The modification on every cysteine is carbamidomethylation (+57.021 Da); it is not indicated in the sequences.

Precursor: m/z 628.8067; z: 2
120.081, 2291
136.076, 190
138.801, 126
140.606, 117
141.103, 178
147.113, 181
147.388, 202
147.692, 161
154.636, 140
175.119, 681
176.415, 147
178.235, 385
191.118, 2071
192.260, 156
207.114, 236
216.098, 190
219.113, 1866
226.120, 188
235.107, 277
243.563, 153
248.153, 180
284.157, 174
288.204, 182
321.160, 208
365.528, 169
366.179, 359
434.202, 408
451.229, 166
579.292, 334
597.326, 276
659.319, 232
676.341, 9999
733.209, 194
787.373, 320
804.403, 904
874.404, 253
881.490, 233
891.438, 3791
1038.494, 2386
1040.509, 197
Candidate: AFFSQPGAFER
Certainty: very high, 99%
Calculated mass: 1255.5986 Da
Explained intensity: 87%
Backbone bonds with an ion: 7 of 10
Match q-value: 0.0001
Protein match: Acyl-coenzyme A oxidase (LOC113508797, A0A7E5X5H0)
Measured neutral mass: 1255.599 Da
Residues the ladder does not order: A1-F2, G7-A8, F9-E10
Marked peaks:
immonium F	120.081
y_1	175.119
a_2	191.118
internal FS-28	207.114
internal SQ	216.098
b_2	219.113
internal QP	226.120
internal FS	235.107
b_3	366.179
y_3-17	434.202
y_3	451.229
y_5	579.292
y_6-17	659.319
y_6	676.341
y_7-17	787.373
y_7	804.403
y_8-17	874.404
y_8	891.438
y_9	1038.494

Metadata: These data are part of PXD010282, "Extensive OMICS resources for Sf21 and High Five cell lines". The study covers Spodoptera frugiperda and Trichoplusia ni. Sample conditions: strain: High Five; material: cells; extract: tryptic peptides, high pH reversed-phase prefractionated; method: MaxQuant Andromeda peak list, HCD FTMS. For digestion, trypsin was used. Peaks come from MaxQuant's processed lists, in which most multiply charged fragments are given as 1+.